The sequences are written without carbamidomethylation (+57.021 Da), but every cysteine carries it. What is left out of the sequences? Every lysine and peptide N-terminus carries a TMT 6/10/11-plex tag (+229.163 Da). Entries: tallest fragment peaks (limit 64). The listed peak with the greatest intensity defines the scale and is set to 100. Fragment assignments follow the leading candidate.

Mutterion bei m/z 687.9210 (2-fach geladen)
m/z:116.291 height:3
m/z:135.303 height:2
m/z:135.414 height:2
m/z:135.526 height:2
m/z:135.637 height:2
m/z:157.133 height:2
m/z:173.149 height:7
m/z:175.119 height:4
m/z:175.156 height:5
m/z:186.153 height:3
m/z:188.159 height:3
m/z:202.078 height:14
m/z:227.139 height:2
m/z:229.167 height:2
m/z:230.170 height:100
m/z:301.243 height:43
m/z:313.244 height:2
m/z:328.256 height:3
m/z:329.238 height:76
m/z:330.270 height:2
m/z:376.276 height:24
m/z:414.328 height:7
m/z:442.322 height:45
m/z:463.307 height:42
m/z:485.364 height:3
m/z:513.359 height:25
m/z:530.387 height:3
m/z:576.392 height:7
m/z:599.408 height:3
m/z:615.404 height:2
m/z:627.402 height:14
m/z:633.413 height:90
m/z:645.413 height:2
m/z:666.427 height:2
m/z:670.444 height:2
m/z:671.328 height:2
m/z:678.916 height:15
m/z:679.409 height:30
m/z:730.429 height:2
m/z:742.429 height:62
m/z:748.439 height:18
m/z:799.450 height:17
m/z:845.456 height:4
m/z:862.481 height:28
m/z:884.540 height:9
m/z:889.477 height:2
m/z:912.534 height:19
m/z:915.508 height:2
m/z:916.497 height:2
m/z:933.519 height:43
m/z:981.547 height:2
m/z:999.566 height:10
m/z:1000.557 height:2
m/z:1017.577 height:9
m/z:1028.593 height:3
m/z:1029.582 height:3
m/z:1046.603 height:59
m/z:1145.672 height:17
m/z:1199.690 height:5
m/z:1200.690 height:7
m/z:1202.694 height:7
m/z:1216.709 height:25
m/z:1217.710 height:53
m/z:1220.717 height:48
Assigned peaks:
230.170 whole tag
301.243 a1
329.238 b1
376.276 y1
414.328 a2
442.322 b2
463.307 y2
485.364 a3
513.359 b3
576.392 y3
599.408 a4
615.404 y4-H2O
627.402 b4
633.413 y4
678.916 precursor-H2O++
679.409 precursor-NH3++
730.429 y5-H2O
742.429 b5
748.439 y5
799.450 b6
845.456 y6-NH3
862.481 y6
884.540 a7
912.534 b7
915.508 y7-H2O
916.497 y7-NH3
933.519 y7
981.547 b8-H2O
999.566 b8
1028.593 y8-H2O
1029.582 y8-NH3
1046.603 y8
Sequence: VLANDGISK
Assignment confidence: 99%
Modifications: only the fixed ones
Formula: C55[13C]8H109N13[15N]2O18
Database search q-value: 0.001

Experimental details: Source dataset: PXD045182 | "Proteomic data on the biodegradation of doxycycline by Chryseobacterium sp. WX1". Sample: Chryseobacterium sp. P567. Protease: trypsin. Instrument = Orbitrap Exploris 480; fragmentation = HCD.